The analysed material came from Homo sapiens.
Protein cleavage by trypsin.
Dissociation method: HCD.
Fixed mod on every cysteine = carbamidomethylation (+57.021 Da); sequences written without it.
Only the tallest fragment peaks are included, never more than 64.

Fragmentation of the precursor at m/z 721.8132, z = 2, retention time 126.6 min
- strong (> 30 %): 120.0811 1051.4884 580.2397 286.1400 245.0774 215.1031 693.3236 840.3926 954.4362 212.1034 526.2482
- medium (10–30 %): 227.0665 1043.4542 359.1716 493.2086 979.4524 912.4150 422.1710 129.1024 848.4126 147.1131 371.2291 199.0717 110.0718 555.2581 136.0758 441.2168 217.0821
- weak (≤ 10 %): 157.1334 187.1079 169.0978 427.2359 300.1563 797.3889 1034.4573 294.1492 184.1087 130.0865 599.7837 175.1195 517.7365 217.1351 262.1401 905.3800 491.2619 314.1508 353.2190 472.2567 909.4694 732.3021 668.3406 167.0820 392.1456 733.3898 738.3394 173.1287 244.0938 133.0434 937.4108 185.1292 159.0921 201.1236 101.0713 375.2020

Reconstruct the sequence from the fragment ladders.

Precursor (2+) at m/z 721.8132: neutral mass 1441.612 Da.

y ladder (C-terminus first), start = water + proton (19.018):
y1 147.1131: +128.0953 = K
y2 262.1401: +115.0270 = D
y3 422.1710: +160.0309 = C(+57.02)
y4 493.2086: +71.0376 = A
y5 580.2397: +87.0311 = S
y6 693.3236: +113.0839 = L/I
y7 840.3926: +147.0690 = F
y8 954.4362: +114.0436 = N
y9 1051.4884: +97.0522 = P
Last y ion to whole peptide (MH+): 391.13 = residues not identified by this step

b ladder, read from the N-terminal end, beginning with a proton (1.007):
b2 245.0774: +244.0701 = possibly D + E, or M(+15.99) + P (order not shown)
b3 392.1456: +147.0682 = F

What the steps support is [244.0701 Da]FPNFLSACDK; they leave the rest open. Mass does not tell L from I, so L stands for either.

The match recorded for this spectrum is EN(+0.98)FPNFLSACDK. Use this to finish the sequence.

244.0701 Da is EN(+0.98), whose residues add up to 244.070.
Total: 1441.618 Da calculated, 1441.612 Da from the precursor.

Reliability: probable, 90%
Labelled peaks:
120.0811 → immonium F
129.1024 → y1-H2O
130.0865 → y1-NH3
133.0434 → immonium C(cam)
147.1131 → y1
173.1287 → internal LS-CO
184.1087 → internal PN-CO
201.1236 → internal LS
212.1034 → internal PN
217.0821 → a2
227.0665 → b2-H2O
245.0774 → b2
262.1401 → y2
359.1716 → internal FPN
375.2020 → internal NFL
392.1456 → b3
422.1710 → y3
472.2567 → internal PNFL
493.2086 → y4
517.7365 → y9-NH3(2+)
526.2482 → y9(2+)
580.2397 → y5
599.7837 → y10(2+)
693.3236 → y6
732.3021 → b6-H2O
840.3926 → y7
937.4108 → y8-NH3
954.4362 → y8
1034.4573 → y9-NH3
1051.4884 → y9